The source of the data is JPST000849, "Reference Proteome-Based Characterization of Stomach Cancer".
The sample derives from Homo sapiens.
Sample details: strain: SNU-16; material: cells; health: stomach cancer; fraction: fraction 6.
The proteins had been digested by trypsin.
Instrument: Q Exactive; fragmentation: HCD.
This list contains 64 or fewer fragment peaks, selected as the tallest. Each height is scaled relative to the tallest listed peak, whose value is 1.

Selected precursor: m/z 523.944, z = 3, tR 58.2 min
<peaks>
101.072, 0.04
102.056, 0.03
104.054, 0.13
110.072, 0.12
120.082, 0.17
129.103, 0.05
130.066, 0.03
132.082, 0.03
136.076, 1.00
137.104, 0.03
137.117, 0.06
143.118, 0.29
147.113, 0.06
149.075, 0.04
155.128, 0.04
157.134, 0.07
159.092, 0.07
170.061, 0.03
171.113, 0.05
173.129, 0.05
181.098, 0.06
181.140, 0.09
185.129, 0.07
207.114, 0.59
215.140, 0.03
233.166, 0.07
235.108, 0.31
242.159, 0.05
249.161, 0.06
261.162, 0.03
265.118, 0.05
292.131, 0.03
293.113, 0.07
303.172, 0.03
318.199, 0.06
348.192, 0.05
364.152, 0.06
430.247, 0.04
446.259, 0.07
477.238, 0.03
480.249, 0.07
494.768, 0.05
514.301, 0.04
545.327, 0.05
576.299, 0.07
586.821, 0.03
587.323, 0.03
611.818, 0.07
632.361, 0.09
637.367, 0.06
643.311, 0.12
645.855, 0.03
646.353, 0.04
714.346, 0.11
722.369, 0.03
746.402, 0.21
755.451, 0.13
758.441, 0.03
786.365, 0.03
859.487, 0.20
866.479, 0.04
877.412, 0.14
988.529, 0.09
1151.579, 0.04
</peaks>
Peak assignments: 181.14 (y1), 318.20 (y2), 446.26 (y3), 545.33 (y4), 632.36 (y5), 746.40 (y6), 859.49 (y7), 430.25 (y7(2+)), 988.53 (y8), 494.77 (y8(2+)), 576.30 (y9(2+)), 611.82 (y10(2+)), 235.11 (b2), 348.19 (b3), 207.11 (a2), 157.13 (internal IA-28), 185.13 (internal IA), 265.12 (internal YE-28), 293.11 (internal YE), 364.15 (internal AYE), 477.24 (internal IAYE), 101.07 (imm(Q)), 102.06 (imm(E)), 110.07 (imm(H)), 136.08 (imm(Y))
Hits:
1) AYIAYELNSVQHR(+6.02) (99%)
Mods: a heavy SILAC label on R13
Formula: C64[13C]6H106N20O21
Calculated mass: 1568.8043 Da
Explained intensity: 59%
Protein's organism: Homo sapiens
Precursor neutral mass: 1568.810 Da
Residues the ladder does not order: A1-Y2